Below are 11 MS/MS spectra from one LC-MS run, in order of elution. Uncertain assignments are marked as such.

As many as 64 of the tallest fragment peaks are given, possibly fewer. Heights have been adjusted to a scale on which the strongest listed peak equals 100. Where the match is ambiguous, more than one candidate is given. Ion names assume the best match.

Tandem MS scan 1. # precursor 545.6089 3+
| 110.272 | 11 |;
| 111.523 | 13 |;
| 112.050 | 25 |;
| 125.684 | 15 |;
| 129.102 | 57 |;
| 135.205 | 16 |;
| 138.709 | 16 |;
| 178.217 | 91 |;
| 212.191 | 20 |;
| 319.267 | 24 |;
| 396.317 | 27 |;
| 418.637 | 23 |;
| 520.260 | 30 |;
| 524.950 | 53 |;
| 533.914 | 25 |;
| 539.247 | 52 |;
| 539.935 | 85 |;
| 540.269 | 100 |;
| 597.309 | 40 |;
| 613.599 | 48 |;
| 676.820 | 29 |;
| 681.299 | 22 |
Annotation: -
Suggested sequence: unidentified

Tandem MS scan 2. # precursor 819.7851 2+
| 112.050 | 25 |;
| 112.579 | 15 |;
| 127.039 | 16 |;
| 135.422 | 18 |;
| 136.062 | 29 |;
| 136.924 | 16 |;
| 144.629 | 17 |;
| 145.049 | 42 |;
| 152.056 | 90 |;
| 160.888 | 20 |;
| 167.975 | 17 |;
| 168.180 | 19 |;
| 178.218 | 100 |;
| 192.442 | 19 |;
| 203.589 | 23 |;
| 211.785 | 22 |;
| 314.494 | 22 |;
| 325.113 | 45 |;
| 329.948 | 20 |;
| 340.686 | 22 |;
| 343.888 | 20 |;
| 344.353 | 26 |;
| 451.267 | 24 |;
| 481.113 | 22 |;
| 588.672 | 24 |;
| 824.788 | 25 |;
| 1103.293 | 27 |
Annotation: -
Suggested sequence: no reliable match

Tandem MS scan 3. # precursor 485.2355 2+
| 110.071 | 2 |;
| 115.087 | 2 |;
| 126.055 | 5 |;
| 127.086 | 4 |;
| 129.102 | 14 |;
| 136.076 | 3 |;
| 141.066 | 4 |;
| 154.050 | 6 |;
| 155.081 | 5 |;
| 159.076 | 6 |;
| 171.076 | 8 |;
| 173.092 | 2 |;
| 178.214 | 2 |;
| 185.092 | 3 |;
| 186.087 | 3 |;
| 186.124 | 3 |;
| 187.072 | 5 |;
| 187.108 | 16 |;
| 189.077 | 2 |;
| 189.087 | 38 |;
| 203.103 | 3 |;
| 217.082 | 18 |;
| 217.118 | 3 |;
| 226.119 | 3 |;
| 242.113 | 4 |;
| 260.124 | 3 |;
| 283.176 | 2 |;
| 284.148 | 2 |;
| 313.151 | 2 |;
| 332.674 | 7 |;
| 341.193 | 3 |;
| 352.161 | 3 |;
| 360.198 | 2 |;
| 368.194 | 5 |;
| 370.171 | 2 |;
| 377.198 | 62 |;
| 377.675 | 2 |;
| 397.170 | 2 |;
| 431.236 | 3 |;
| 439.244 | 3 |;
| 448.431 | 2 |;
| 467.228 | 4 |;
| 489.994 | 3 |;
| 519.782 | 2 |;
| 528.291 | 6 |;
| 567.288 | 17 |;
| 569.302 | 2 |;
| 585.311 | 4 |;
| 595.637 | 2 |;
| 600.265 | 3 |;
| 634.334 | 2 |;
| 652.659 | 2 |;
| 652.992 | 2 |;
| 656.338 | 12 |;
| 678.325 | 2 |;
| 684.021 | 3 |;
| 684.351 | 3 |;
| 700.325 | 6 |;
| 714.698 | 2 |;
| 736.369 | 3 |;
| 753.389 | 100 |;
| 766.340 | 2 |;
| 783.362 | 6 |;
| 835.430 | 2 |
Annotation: 185.09: int(PS) | 187.11: y2 | 189.09: a2 | 217.08: b2 | 341.19: int(PSR) | 368.19: y7-H2O++ | 377.20: y7++ | 567.29: int(PSRPE) | 569.30: y5 | 656.34: y6 | 736.37: y7-NH3 | 753.39: y7 | 766.34: b7-NH3 | 783.36: b7
Suggested sequence: SEPSRPEPA, 0.85
Theoretical neutral mass: 968.4563 Da
Order not fixed by the main ion series: S1-E2, R5-E7, P8-A9

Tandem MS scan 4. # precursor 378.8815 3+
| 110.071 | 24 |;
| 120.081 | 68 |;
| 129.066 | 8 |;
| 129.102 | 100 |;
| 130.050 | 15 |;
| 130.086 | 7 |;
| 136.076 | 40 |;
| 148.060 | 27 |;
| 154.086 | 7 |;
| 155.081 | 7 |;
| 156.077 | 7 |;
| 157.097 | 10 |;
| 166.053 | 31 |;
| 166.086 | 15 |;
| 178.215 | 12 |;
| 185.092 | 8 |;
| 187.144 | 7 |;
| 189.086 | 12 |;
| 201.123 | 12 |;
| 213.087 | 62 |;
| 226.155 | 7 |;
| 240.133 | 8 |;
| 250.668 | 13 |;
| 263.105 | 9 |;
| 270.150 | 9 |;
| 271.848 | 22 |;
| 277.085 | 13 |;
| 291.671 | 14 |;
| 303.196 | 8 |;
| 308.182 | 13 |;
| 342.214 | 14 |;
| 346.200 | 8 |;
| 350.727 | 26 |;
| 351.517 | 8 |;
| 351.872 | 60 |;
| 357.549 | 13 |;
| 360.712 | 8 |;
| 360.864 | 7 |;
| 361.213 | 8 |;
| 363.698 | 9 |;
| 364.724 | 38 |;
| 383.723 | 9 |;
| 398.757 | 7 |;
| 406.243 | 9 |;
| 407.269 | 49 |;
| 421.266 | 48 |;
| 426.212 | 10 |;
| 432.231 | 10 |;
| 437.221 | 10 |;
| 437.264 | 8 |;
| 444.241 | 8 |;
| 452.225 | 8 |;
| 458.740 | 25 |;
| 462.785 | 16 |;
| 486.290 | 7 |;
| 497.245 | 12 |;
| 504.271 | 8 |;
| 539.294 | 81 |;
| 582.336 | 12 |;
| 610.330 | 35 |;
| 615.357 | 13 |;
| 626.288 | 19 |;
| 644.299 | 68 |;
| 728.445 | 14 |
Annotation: 166.05: y1 | 250.67: b4++ | 277.09: y2-NH3 | 308.18: b5++ | 357.55: precursor-CH4SO+++ | 364.72: b6++ | 421.27: b7++ | 615.36: b5 | 728.45: b6
Suggested sequence: RSKKDLIQM[Oxidation], 0.90
Theoretical neutral mass: 1133.6227 Da
Order not fixed by the main ion series: R1-K4

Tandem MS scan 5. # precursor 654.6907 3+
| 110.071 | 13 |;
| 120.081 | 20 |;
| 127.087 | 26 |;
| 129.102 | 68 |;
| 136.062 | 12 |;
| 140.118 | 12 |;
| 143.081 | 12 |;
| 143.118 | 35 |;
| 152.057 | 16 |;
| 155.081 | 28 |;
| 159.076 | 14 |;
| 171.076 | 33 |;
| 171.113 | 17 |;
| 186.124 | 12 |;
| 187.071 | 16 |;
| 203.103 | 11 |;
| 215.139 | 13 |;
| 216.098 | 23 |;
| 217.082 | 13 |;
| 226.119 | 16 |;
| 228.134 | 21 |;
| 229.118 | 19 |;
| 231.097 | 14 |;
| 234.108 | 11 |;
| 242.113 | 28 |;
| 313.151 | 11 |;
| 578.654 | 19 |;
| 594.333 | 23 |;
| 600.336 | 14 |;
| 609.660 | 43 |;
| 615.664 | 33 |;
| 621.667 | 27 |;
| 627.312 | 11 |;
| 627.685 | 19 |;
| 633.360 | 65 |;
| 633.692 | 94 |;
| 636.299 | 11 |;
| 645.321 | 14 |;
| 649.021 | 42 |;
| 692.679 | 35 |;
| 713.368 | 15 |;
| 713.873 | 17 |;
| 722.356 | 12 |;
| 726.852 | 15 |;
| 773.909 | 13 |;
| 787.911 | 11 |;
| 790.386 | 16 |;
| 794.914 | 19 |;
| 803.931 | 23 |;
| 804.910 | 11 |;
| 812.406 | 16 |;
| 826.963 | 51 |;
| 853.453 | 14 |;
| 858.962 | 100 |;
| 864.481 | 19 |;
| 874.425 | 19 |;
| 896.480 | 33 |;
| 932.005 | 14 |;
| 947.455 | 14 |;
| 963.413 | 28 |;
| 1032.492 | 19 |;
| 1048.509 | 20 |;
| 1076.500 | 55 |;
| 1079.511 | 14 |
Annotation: 143.12: a2 | 171.11: b2 | 228.13: y2-H2O | 229.12: y2-NH3 | 633.36: precursor-CH4SO+++ | 633.69: precursor-CH4SO+++ 13C | 794.91: b16++ | 858.96: b17++ | 864.48: y17-CH4SO++ | 896.48: y17++
Suggested sequence: GLSVSRVGSAAQTRAM[Oxidation]KQV, 0.60

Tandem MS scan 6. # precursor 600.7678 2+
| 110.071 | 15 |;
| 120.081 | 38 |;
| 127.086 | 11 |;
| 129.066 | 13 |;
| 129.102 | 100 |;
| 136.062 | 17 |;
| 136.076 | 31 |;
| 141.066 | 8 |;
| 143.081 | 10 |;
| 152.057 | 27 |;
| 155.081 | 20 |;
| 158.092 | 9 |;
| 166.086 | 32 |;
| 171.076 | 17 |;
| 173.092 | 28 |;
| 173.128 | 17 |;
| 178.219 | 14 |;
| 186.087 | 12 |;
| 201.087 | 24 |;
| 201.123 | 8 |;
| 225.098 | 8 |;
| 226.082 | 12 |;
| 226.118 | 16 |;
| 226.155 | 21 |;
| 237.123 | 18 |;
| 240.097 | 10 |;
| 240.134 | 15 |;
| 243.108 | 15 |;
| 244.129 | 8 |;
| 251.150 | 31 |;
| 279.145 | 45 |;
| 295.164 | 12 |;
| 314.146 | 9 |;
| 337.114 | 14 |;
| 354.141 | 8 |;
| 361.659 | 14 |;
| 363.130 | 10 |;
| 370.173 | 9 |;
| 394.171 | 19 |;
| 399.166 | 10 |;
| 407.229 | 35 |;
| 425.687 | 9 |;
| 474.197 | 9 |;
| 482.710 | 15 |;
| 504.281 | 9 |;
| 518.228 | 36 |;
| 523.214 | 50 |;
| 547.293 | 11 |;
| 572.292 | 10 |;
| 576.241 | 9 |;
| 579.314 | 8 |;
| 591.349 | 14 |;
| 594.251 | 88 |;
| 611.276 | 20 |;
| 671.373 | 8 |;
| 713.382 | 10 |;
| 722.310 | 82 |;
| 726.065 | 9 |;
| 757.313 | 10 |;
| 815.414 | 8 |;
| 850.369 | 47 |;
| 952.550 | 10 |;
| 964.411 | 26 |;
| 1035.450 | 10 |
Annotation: -
Suggested sequence: no confident match

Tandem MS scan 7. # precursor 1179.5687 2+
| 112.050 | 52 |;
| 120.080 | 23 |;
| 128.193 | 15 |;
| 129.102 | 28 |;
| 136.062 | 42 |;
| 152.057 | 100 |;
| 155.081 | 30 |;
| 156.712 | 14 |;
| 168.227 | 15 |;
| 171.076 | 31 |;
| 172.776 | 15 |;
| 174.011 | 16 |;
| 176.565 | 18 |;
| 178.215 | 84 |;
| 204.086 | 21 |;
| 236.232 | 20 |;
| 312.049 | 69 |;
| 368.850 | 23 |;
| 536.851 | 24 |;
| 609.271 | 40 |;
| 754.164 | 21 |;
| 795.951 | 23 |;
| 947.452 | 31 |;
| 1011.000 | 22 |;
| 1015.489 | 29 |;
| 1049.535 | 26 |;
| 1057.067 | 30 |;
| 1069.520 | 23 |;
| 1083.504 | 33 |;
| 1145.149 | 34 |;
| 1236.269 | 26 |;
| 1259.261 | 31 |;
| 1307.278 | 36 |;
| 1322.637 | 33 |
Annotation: -
Suggested sequence: unknown

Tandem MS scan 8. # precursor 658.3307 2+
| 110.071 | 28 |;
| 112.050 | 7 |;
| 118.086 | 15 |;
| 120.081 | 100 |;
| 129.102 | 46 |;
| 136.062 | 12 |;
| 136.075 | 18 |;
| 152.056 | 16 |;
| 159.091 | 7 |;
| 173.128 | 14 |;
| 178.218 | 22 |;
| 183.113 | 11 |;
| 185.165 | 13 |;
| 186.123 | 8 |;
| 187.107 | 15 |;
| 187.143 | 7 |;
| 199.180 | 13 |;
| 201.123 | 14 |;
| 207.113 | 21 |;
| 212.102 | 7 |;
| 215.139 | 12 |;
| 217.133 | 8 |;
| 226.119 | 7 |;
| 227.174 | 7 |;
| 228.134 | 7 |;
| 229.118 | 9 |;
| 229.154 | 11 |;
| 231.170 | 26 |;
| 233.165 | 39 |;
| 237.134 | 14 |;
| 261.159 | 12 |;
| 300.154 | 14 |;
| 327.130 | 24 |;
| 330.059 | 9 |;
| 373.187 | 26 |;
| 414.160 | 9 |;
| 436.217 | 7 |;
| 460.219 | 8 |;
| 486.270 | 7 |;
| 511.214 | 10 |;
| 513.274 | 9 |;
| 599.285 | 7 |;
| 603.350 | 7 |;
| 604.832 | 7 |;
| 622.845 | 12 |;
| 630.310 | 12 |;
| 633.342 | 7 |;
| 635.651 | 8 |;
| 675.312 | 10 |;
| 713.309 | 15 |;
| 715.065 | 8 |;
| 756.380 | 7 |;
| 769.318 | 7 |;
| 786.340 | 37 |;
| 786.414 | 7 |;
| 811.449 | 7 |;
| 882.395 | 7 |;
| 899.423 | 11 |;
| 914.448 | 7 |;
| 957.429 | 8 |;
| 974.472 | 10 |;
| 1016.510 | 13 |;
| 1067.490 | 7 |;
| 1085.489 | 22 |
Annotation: 118.09: y1 | 120.08: immonium F | 231.17: y2 | 300.15: b3 | 327.13: int(PND) | 373.19: int(PFQ) | 414.16: int(PNDS) | 460.22: int(SPFQ) | 486.27: int(PFQI) | 511.21: int(PNDSP) | 603.35: y5 | 713.31: b7 | 957.43: b9 | 1016.51: y9 | 1085.49: b10
Suggested sequence: ADIPNDSPFQIV, 0.90
Theoretical neutral mass: 1314.6456 Da
Order not fixed by the main ion series: A1-I3, P4-S7, P8-F9

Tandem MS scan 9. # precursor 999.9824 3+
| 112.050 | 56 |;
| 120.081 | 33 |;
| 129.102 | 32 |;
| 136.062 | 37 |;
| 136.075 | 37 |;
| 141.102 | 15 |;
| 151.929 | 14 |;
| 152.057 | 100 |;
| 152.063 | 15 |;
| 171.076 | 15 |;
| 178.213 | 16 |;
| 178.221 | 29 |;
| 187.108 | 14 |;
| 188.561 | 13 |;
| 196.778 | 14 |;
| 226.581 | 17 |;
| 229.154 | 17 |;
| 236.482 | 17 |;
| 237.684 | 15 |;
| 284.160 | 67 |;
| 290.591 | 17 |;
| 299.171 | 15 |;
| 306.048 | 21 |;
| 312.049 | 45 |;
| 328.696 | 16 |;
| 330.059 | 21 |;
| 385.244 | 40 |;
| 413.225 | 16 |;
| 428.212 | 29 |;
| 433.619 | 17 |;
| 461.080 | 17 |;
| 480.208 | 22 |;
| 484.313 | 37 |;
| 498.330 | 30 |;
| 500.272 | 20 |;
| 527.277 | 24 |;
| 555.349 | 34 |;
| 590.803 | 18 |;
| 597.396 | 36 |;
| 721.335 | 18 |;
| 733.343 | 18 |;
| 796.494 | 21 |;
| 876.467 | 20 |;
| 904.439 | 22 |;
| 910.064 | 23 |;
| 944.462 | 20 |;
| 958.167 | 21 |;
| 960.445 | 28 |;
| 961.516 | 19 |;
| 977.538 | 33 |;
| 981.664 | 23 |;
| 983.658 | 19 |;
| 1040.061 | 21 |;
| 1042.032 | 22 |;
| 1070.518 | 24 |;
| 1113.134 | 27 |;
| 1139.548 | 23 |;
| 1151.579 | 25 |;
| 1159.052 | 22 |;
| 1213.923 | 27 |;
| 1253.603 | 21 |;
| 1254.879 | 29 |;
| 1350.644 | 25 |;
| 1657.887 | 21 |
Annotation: -
Suggested sequence: no confident match

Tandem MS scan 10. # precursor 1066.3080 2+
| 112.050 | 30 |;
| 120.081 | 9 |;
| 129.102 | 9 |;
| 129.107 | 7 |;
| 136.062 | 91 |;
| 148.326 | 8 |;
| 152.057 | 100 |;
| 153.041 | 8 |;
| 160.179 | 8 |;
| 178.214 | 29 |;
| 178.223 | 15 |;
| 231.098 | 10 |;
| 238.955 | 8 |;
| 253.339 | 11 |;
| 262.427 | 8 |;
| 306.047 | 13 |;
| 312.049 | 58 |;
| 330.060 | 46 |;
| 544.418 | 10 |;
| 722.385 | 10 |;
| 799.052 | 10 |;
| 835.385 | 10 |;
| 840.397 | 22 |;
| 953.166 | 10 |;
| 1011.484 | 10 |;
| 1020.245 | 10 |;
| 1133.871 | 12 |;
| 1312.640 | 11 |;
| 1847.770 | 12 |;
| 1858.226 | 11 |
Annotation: -
Suggested sequence: no reliable match

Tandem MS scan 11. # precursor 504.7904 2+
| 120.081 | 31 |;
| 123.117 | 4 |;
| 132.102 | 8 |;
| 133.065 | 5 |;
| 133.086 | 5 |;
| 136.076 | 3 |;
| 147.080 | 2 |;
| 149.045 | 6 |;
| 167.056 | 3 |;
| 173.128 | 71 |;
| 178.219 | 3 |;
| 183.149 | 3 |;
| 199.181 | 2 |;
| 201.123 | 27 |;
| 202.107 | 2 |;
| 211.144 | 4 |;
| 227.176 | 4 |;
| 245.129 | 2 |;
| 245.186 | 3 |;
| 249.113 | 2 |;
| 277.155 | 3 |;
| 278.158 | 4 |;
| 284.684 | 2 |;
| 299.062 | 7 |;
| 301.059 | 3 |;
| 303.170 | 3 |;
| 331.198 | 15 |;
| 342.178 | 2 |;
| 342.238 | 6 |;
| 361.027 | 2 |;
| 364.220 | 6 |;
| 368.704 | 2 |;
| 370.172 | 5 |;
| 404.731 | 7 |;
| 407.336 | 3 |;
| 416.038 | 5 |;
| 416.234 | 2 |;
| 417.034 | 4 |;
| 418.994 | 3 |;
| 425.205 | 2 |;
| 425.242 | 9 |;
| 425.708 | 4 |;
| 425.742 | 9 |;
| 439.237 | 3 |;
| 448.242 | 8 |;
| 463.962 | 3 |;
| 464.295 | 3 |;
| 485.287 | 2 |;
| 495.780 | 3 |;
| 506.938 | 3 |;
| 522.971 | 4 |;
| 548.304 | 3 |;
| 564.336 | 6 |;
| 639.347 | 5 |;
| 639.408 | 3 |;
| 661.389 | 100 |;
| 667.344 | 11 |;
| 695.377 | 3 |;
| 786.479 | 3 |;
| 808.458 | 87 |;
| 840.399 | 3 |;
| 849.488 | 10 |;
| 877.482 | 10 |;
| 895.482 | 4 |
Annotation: 132.10: y1 | 173.13: a2 | 183.15: int(IP-CO) | 201.12: b2 | 211.14: int(IP) | 227.18: y2-H2O | 245.19: y2 | 342.24: y3 | 404.73: y7++ | 439.24: b8++ | 448.24: y8++ | 495.78: precursor-H2O++ | 639.35: a6 | 667.34: b6 | 808.46: y7 | 849.49: a8 | 877.48: b8 | 895.48: y8
Suggested sequence: LSTDHIPIL, 0.75

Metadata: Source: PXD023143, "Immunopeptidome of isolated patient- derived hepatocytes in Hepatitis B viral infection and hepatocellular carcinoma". This sample is of Homo sapiens origin. The sample: extract: HLA-I bound peptides (immunoprecipitation). These peptides were analyzed without prior protease digestion. For these measurements the instrument was Orbitrap Fusion Lumos and fragmentation was done by HCD.